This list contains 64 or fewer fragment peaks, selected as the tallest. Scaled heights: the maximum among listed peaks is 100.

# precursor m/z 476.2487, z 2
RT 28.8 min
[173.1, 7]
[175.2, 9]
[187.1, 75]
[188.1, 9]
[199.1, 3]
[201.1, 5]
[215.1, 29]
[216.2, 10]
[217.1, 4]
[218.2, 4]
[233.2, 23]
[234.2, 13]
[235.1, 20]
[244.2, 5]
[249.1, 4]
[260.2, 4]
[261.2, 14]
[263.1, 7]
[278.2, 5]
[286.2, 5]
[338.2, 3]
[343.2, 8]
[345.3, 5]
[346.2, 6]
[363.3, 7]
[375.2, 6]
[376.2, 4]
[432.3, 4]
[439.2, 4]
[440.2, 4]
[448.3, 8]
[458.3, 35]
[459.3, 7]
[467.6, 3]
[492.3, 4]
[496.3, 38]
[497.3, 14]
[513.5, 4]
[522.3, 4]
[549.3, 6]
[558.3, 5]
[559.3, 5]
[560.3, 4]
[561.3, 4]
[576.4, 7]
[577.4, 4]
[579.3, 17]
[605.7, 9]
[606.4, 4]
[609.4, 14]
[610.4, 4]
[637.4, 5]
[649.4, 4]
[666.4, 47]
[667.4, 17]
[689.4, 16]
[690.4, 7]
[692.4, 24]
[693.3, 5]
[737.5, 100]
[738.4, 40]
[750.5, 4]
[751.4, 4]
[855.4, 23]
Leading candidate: DVAGLGTYR
Chance of being right: 99%
Could also be: none
Formula: C41H66N12O14
Precursor error: +0.7 ppm
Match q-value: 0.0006
Precursor neutral mass: 950.483 Da
Residues whose order the peaks leave open: D1-V2
Assignments:
y7	737.5
a2	187.1
y6	666.4
y7 M+1	738.4
y4	496.3
b2	215.1
y6 M+1	667.4
y4 M+1	497.3
y5	609.4
y1	175.2
b4	343.2
b3	286.2
y3	439.2
y5 M+1	610.4
y6-NH3	649.4
y2	338.2

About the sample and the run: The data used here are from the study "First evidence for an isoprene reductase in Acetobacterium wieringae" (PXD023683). The digesting enzyme was trypsin. The measurements used Orbitrap Fusion Lumos as the mass spectrometer and HCD for fragmentation. Fragment tolerance: 0.5 m/z.